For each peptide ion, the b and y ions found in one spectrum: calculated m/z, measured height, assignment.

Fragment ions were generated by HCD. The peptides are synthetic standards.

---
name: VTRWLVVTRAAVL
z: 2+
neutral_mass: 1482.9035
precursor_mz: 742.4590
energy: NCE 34
Mz: [132.102, 201.123, 231.170, 357.224, 478.290, 529.346, 543.304, 556.340, 591.859, 627.378, 630.393, 642.401, 656.388, 676.912, 692.925, 729.462, 755.456, 828.530, 854.525, 941.614, 955.572, 1127.693]
RelativeIntensity: [12, 27, 19, 65, 5, 5, 5, 52, 16, 29, 18, 17, 19, 40, 13, 47, 39, 60, 38, 59, 7, 100]
label: ["y1", "b2", "y2", "b3", "b8++", "y5", "b4", "b9++", "b10++", "b11++", "y6", "y11++", "b5", "b12++", "y12++", "y7", "b6", "y8", "b7", "y9", "b8", "y10"]

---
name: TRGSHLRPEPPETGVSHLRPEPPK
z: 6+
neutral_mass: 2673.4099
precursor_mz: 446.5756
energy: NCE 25
Mz: [147.113, 171.113, 244.166, 270.138, 325.191, 341.218, 345.521, 354.201, 377.872, 402.210, 404.730, 406.231, 410.223, 418.753, 439.914, 453.237, 486.920, 487.283, 505.927, 515.279, 517.778, 530.799, 539.268, 547.630, 566.305, 567.314, 580.333, 608.844, 659.367, 679.352, 758.387]
RelativeIntensity: [10, 2, 6, 6, 13, 24, 55, 26, 71, 4, 6, 8, 7, 22, 35, 27, 5, 42, 6, 54, 100, 72, 3, 18, 45, 11, 11, 27, 19, 19, 21]
label: ["y1", "y3++", "y2", "b5++", "y8+++", "y3", "b9+++", "y9+++", "b10+++", "b4", "b7++", "y11+++", "b11+++", "y7++", "y12+++", "b12+++", "b13+++", "y8++", "b14+++", "y14+++", "b9++", "y9++", "b5", "y15+++", "b10++", "y5", "y10++", "y11++", "y12++", "b12++", "b14++"]

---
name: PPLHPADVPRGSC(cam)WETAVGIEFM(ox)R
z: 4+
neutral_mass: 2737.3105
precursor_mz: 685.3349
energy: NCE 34
Mz: [175.119, 308.197, 322.154, 356.178, 364.690, 434.223, 445.256, 462.231, 469.223, 524.258, 540.801, 598.265, 600.954, 612.828, 677.827, 692.843, 711.349, 714.358, 728.373, 768.371, 785.883, 806.395, 850.404, 855.407, 867.439, 900.928, 936.446, 938.476, 1005.980, 1014.491, 1039.524]
RelativeIntensity: [40, 16, 6, 3, 15, 5, 71, 6, 25, 6, 4, 50, 9, 7, 5, 73, 21, 4, 39, 100, 65, 4, 56, 5, 31, 28, 50, 12, 5, 20, 13]
label: ["y1", "b3", "y2", "y5++", "b7++", "y7++", "b4", "b13+++", "y3", "b14+++", "b10++", "y4", "b16+++", "b12++", "y11++", "b13++", "y5", "b20+++", "b7", "y6", "b14++", "b22+++", "b15++", "b23+++", "y7", "b16++", "b17++", "y8", "y17++", "b19++", "y9"]

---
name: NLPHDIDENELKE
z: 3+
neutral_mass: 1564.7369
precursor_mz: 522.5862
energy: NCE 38
Mz: [148.060, 228.134, 276.155, 289.140, 325.187, 389.239, 462.246, 518.282, 577.273, 621.286, 632.325, 669.812, 690.357, 761.368, 805.384, 876.395, 934.427, 989.479, 1104.505, 1241.564]
RelativeIntensity: [51, 22, 100, 2, 2, 31, 2, 8, 6, 17, 16, 11, 2, 9, 5, 7, 4, 5, 12, 2]
label: ["y1", "b2", "y2", "b5++", "b3", "y3", "b4", "y4", "b5", "y10++", "y5", "y11++", "b6", "y6", "b7", "y7", "b8", "y8", "y9", "y10"]

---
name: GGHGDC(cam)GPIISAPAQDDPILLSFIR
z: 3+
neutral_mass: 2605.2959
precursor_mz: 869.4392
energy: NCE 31
Mz: [175.119, 252.109, 288.203, 369.635, 424.158, 426.177, 435.271, 479.808, 482.719, 522.303, 526.235, 561.753, 584.188, 610.280, 635.388, 641.210, 658.864, 742.909, 748.472, 778.428, 851.346, 861.556, 873.381, 958.608, 964.431, 1051.463, 1073.635, 1122.500, 1188.662, 1290.590, 1316.721, 1387.758, 1484.811, 1555.848, 1642.880, 1648.702]
RelativeIntensity: [14, 3, 7, 25, 7, 24, 11, 12, 12, 41, 10, 5, 10, 4, 29, 17, 5, 93, 32, 15, 59, 7, 3, 100, 33, 14, 28, 56, 31, 5, 20, 13, 62, 4, 6, 4]
label: ["y1", "b3", "y2", "b8++", "b5", "b9++", "y3", "y8++", "b10++", "y4", "b11++", "b12++", "b6", "b13++", "y5", "b7", "y11++", "y13++", "y6", "y14++", "b9", "y7", "b18++", "y8", "b10", "b11", "y9", "b12", "y10", "b14", "y11", "y12", "y13", "y14", "y15", "b17"]

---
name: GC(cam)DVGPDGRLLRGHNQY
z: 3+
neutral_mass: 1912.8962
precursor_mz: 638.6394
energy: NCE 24
Mz: [182.081, 218.059, 310.140, 333.086, 424.183, 432.155, 489.176, 607.331, 648.828, 664.845, 713.371, 741.882, 745.868, 774.364, 791.416, 802.889, 848.929, 866.918]
RelativeIntensity: [5, 26, 3, 41, 2, 10, 4, 19, 1, 1, 26, 100, 9, 1, 38, 10, 78, 6]
label: ["y1", "b2", "y2", "b3", "y3", "b4", "b5", "y10++", "b12++", "y11++", "y12++", "y13++", "b14++", "y6", "y14++", "b15++", "y15++", "b16++"]

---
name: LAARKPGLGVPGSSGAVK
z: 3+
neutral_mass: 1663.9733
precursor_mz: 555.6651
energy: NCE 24
Mz: [147.113, 185.128, 246.181, 256.166, 317.218, 351.693, 401.227, 404.264, 412.267, 432.774, 482.309, 530.835, 540.362, 548.304, 563.317, 605.325, 646.378, 674.888, 694.436, 702.378, 710.407, 740.933, 759.941, 801.446, 807.520, 858.468, 864.541, 963.610]
RelativeIntensity: [6, 9, 2, 1, 1, 53, 1, 6, 1, 4, 100, 3, 2, 1, 2, 5, 1, 3, 1, 82, 12, 3, 12, 2, 1, 4, 1, 14]
label: ["y1", "b2", "y2", "b3", "y3", "y8++", "y9++", "b8++", "b4", "b9++", "b10++", "b11++", "b5", "y6", "y13++", "y7", "b14++", "b15++", "b7", "y8", "b16++", "y16++", "b17++", "y9", "b8", "y10", "b9", "b10"]

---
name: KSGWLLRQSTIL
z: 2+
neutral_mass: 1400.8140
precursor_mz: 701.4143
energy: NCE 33
Mz: [132.102, 216.134, 245.186, 273.156, 346.234, 421.256, 459.235, 485.285, 528.801, 561.324, 565.340, 572.319, 579.325, 635.867, 685.403, 717.425, 830.509, 841.504, 943.594, 969.563, 1056.595, 1129.673, 1157.643, 1186.694, 1270.727, 1273.726]
RelativeIntensity: [20, 35, 34, 9, 2, 5, 13, 11, 25, 22, 52, 14, 100, 52, 9, 34, 45, 12, 47, 4, 7, 22, 17, 50, 2, 45]
label: ["y1", "b2", "y2", "b3", "y3", "b7++", "b4", "b8++", "b9++", "y5", "y9++", "b5", "b10++", "b11++", "b6", "y6", "y7", "b7", "y8", "b8", "b9", "y9", "b10", "y10", "b11", "y11"]

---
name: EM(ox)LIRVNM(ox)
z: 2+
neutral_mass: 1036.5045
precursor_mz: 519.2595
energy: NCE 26
Mz: [166.053, 277.085, 280.096, 379.165, 381.221, 390.169, 454.738, 503.253, 535.266, 648.350, 659.354, 758.423, 761.434, 872.466]
RelativeIntensity: [58, 26, 36, 11, 6, 13, 6, 4, 100, 58, 6, 9, 97, 16]
label: ["y1", "b2", "y2", "y3", "y6++", "b3", "y7++", "b4", "y4", "y5", "b5", "b6", "y6", "b7"]

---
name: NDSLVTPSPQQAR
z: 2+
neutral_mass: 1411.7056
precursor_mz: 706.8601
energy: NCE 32
Mz: [175.119, 230.077, 246.156, 317.109, 343.683, 374.215, 392.209, 430.193, 442.733, 502.273, 529.262, 599.326, 630.309, 686.358, 727.362, 783.411, 884.458, 983.527, 1096.611, 1183.643]
RelativeIntensity: [4, 35, 2, 21, 1, 1, 3, 15, 3, 1, 6, 8, 4, 4, 1, 100, 76, 39, 6, 3]
label: ["y1", "b2", "y2", "b3", "y6++", "y3", "y7++", "b4", "y8++", "y4", "b5", "y5", "b6", "y6", "b7", "y7", "y8", "y9", "y10", "y11"]